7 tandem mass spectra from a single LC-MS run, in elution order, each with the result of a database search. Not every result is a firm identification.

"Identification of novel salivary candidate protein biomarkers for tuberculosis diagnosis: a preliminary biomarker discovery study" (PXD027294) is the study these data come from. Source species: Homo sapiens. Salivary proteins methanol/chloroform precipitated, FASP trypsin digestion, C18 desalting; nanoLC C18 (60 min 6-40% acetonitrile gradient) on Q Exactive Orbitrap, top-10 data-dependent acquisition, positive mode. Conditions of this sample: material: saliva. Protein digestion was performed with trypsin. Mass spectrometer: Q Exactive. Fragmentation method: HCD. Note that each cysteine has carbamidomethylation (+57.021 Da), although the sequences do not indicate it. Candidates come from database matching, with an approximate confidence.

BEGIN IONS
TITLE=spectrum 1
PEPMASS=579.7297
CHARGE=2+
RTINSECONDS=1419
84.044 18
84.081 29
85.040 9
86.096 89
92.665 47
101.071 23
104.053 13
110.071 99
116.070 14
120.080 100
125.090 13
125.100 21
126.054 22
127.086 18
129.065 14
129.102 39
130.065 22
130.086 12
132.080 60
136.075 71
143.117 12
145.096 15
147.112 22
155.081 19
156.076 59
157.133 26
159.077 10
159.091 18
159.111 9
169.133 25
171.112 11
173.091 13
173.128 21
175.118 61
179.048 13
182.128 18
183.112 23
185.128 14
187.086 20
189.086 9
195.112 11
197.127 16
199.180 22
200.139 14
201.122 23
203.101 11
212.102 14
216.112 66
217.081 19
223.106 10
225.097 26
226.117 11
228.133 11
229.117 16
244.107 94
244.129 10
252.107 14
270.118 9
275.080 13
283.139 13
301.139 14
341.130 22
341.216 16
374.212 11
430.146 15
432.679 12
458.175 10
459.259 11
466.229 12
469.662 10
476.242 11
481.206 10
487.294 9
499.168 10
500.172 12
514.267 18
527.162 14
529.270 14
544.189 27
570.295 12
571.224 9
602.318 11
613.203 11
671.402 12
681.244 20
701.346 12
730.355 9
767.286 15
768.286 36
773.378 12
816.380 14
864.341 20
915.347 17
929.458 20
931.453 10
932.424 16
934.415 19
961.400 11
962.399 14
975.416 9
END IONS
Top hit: GWFSHNCNH
P(correct): 99%
Mods: only the fixed ones
Formula: C50H63N17O14S
Calculated mass: 1157.4461 Da
Error: -1.1 ppm
Intensity explained: 29%
Protein: Scavenger receptor cysteine-rich domain-containing protein DMBT1 (DMBT1, Q9UGM3)
Matched peaks: 110.071: imm. H, 120.080: imm. F, 156.076: y1+, 159.091: imm. W, 216.112: a2+, 244.107: b2+, 252.107: y2-H2O+, 270.118: y2+, 341.130: y5++, 430.146: y3+, 458.175: y7++, 499.168: int(SHNC), 527.162: y4-NH3+, 544.189: y4+, 681.244: y5+, 768.286: y6+, 915.347: y7+

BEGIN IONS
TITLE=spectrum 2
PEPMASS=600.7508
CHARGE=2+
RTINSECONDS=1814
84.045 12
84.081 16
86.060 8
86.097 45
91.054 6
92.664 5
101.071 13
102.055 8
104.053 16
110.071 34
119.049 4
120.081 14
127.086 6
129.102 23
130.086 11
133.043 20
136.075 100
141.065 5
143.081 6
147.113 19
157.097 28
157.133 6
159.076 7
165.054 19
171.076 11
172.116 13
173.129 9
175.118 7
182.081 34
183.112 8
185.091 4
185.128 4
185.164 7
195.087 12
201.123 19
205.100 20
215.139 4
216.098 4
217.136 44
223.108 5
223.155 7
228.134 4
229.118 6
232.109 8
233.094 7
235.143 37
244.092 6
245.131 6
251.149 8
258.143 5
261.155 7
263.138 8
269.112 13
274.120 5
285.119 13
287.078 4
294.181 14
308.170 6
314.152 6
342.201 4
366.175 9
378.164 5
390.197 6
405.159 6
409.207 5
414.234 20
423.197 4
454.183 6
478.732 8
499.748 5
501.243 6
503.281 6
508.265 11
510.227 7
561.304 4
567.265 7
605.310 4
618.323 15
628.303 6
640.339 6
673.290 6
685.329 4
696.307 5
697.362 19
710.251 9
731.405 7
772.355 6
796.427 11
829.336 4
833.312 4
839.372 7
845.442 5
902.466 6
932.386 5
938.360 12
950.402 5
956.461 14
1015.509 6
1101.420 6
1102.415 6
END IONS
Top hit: VYDLHGSCSY
P(correct): 95%
Mods: only the fixed ones
Formula: C52H73N13O18S
Calculated mass: 1199.4917 Da
Error: -3.9 ppm
Intensity explained: 33%
Protein: IgGFc-binding protein (FCGBP, Q9Y6R7)
Matched peaks: 86.097: imm. L/I, 110.071: imm. H, 133.043: imm. C(cam), 136.075: imm. Y, 182.081: y1+, 235.143: a2+, 263.138: b2+, 269.112: y2+, 308.170: int(LHG), 366.175: int(DLH), 378.164: b3+, 423.197: int(DLHG), 628.303: b5+, 685.329: b6+, 710.251: y6+, 772.355: b7+, 932.386: b8+, 938.360: y8+, 1101.420: y9+, 1102.415: y9+ isotope

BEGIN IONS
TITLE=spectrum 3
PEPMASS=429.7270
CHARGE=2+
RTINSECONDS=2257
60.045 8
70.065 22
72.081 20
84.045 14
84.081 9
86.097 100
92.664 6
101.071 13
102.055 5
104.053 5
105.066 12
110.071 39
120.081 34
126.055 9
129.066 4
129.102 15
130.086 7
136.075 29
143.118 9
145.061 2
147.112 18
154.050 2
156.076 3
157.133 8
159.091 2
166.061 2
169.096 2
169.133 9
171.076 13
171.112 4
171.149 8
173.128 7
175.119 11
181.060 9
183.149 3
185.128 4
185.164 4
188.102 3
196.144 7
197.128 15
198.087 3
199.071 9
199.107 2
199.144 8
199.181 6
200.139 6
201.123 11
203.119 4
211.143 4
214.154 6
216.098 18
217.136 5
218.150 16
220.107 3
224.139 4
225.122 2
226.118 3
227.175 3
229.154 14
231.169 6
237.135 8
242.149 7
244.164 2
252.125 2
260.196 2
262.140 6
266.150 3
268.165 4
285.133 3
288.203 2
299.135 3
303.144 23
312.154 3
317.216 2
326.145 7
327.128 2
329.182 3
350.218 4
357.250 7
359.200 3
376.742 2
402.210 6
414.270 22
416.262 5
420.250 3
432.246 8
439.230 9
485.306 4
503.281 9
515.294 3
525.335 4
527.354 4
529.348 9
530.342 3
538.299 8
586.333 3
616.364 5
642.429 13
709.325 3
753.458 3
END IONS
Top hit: QSGAIVHF
P(correct): 80%
Matched peaks: 60.045: imm. S, 72.081: imm. V, 84.045: imm. Q-NH3, 86.097: imm. L/I, 101.071: a1+, 110.071: imm. H, 120.081: imm. F, 188.102: a2+, 198.087: b2-H2O+, 199.071: b2-NH3+, 216.098: b2+, 242.149: int(GAI), 285.133: y2-H2O+, 303.144: y2+, 326.145: b4-H2O+, 327.128: b4-NH3+, 329.182: int(SGAI), 350.218: int(IVH), 402.210: y3+, 439.230: b5-H2O+, 515.294: y4+, 538.299: b6-H2O+, 586.333: y5+

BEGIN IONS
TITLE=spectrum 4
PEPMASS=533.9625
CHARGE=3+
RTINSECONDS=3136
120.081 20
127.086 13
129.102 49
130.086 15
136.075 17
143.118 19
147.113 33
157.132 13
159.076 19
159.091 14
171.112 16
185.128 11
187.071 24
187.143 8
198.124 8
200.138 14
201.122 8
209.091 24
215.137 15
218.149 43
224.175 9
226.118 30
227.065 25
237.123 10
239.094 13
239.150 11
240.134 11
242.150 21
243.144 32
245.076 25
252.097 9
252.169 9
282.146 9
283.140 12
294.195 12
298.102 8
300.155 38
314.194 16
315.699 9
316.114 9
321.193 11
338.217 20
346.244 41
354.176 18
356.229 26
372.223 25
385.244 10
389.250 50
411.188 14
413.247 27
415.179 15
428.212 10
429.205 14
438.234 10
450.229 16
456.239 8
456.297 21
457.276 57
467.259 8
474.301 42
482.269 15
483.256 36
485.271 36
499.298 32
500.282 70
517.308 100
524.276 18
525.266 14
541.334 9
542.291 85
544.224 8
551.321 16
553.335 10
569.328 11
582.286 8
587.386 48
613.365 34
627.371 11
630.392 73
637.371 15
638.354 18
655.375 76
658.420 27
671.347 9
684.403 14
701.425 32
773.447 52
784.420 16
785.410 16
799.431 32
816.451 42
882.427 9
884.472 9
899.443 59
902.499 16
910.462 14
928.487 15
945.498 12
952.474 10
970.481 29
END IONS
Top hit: NKLEGLEDALQK[+43.0058]AK
P(correct): 90%
Mods: carbamylation on K12
Formula: C68H118N20O24
Calculated mass: 1598.8628 Da
Error: +1.8 ppm
Intensity explained: 68%
Matched peaks: 129.102: y1-H2O+, 130.086: y1-NH3+, 143.118: int(GL-CO), 147.113: y1+, 157.132: int(AL-CO), 159.076: int(EG-CO), 171.112: int(GL), 185.128: int(AL), 187.071: int(EG), 200.138: y2-H2O+, 201.122: y2-NH3+, 218.149: y2+, 226.118: b2-NH3+, 227.065: int(ED-H2O), 242.150: int(LQ), 243.144: b2+, 245.076: int(ED), 282.146: int(LEG-H2O), 298.102: int(EDA-H2O), 300.155: int(LEG), 315.699: y5++, 316.114: int(EDA), 338.217: b3-H2O+, 356.229: b3+, 372.223: y3-NH3+, 389.250: y3+, 413.247: int(LQK[+43.0058]), 415.179: int(GLED), 428.212: int(DALQ), 450.229: b8++, 457.276: a4+, 467.259: b4-H2O+, 485.271: b4+, 499.298: y4-H2O+, 500.282: y4-NH3+, 517.308: y4+, 524.276: b5-H2O+, 525.266: b5-NH3+, 542.291: b5+, 613.365: y5-NH3+, 630.392: y5+, 637.371: b6-H2O+, 638.354: b6-NH3+, 655.375: b6+, 684.403: y6-NH3+, 701.425: y6+, 784.420: b7+, 799.431: y7-NH3+, 816.451: y7+, 882.427: b8-NH3+, 899.443: b8+, 945.498: y8+, 952.474: b9-H2O+, 970.481: b9+

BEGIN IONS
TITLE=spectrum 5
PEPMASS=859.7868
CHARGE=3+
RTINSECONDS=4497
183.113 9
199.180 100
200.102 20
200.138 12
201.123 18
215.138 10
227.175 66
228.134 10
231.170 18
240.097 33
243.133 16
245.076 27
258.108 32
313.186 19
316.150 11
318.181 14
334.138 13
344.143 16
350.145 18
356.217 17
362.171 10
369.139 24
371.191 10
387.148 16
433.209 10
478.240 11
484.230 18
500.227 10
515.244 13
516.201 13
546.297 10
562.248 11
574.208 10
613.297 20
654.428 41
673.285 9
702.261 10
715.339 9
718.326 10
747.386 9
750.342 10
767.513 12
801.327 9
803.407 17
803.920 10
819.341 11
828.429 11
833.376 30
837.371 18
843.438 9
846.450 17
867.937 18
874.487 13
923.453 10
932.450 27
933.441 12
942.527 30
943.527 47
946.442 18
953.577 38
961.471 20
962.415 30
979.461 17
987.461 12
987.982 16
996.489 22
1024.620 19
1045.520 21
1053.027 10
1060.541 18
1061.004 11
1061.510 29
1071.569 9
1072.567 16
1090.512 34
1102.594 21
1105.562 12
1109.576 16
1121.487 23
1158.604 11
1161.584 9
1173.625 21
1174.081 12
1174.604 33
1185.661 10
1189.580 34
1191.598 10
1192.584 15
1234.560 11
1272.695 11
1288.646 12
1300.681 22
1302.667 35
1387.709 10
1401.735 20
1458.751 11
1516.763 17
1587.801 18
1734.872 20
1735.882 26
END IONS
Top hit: LLEQEFADVIVKPHDPATVDEVL
P(correct): 90%
Mods: none
Formula: C117H185N27O38
Calculated mass: 2576.3374 Da
Error: +0.5 ppm
Intensity explained: 29%
Protein: Cornulin (CRNN, Q9UBG3)
Matched peaks: 199.180: a2+, 227.175: b2+, 231.170: y2+, 316.150: int(TVD), 334.138: int(FAD), 344.143: int(VDE), 350.145: int(PHD), 356.217: b3+, 369.139: int(EQE-H2O), 371.191: int(LEQ), 387.148: int(EQE), 433.209: int(FADV), 478.240: int(KPHD), 843.438: y8+, 946.442: b8+, 1045.520: b9+, 1109.576: b20++, 1158.604: b10+, 1174.081: b21++, 1192.584: y11+, 1302.667: y12-H2O+, 1401.735: y13-H2O+, 1734.872: b15+, 1735.882: b15+ isotope

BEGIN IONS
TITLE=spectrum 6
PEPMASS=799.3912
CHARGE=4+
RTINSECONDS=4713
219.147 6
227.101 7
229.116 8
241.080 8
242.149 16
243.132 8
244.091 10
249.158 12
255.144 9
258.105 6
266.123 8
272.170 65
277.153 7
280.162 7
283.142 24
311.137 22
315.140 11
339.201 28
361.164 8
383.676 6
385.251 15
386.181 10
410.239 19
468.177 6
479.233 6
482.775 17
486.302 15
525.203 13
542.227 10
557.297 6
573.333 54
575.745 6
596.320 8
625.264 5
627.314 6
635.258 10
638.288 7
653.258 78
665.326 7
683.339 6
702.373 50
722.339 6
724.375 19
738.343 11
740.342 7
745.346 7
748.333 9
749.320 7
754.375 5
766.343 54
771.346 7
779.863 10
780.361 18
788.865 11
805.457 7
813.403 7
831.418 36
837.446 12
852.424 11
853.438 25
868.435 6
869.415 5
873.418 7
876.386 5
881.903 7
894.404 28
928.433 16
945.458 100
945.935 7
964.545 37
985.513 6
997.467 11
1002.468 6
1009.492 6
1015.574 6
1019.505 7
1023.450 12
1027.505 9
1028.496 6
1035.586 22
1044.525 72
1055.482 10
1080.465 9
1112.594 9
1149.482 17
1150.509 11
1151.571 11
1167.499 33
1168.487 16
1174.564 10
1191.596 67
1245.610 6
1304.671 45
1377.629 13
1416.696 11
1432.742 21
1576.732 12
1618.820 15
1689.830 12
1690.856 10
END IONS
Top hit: GAHSDGQLQEGSPIQAWQLFVNEESTIPR
P(correct): 99%
Mods: none
Formula: C139H212N40O47
Calculated mass: 3193.5429 Da
Error: -2.2 ppm
Intensity explained: 70%
Protein: Polymeric immunoglobulin receptor (PIGR, P01833)
Matched peaks: 242.149: int(QL), 244.091: int(NE), 255.144: y2-NH3+, 258.105: int(QE), 266.123: b3+, 272.170: y2+, 339.201: int(PIQ), 383.676: b8++, 385.251: y3+, 386.181: int(QAW), 410.239: int(PIQA), 468.177: b5+, 486.302: y4+, 525.203: b6+, 573.333: y5+, 575.745: b12-NH3++, 596.320: int(PIQAW), 625.264: a7+, 635.258: b7-H2O+, 653.258: b7+, 702.373: y6+, 724.375: int(PIQAWQ), 748.333: b8-H2O+, 749.320: b8-NH3+, 766.343: b8+, 779.863: b16-H2O++, 780.361: b16-NH3++, 788.865: b16++, 813.403: y7-H2O+, 831.418: y7+, 876.386: b9-H2O+, 881.903: b17++, 894.404: b9+, 928.433: y8-NH3+, 945.458: y8+, 945.935: b18++, 1002.468: b19++, 1023.450: b10+, 1027.505: y9-NH3+, 1044.525: y9+, 1080.465: b11+, 1149.482: b12-H2O+, 1167.499: b12+, 1174.564: y10-NH3+, 1191.596: y10+, 1304.671: y11+, 1377.629: b14+, 1432.742: y12+, 1576.732: b16+, 1618.820: y13+, 1689.830: y14+

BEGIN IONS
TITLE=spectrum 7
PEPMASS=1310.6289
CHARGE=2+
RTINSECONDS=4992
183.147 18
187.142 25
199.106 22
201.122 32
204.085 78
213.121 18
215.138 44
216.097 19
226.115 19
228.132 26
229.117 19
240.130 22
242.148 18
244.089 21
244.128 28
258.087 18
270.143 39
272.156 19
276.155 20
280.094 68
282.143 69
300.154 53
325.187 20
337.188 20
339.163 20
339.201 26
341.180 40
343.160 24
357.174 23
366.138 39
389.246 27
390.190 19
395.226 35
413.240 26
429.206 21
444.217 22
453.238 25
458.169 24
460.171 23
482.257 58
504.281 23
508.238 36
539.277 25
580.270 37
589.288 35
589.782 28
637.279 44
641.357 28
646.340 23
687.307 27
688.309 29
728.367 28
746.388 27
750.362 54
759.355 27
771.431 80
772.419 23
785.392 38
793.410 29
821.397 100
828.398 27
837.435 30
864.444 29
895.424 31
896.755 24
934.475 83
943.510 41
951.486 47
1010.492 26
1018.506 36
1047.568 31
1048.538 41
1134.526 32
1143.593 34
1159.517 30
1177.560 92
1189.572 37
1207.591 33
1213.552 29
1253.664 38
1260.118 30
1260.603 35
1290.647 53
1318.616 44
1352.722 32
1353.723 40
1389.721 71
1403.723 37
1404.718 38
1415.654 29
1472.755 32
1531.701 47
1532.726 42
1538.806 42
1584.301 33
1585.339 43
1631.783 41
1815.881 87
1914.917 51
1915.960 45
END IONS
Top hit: EFSNQVVGQVN[+0.9840]VEMDATPGIDLTR
P(correct): 85%
Mods: deamidation on N11
Formula: C111H178N30O41S
Calculated mass: 2619.2486 Da
Error: -2.1 ppm
Intensity explained: 12%
Protein: Keratin, type I cytoskeletal 13 (KRT13, P13646)
Matched peaks: 389.246: y3+, 460.171: b4-H2O+, 504.281: y4+, 687.307: b6-H2O+, 771.431: y7+, 943.510: y9+, 1189.572: y11+, 1318.616: y12+, 1532.726: y14+, 1631.783: y15+, 1915.960: y18+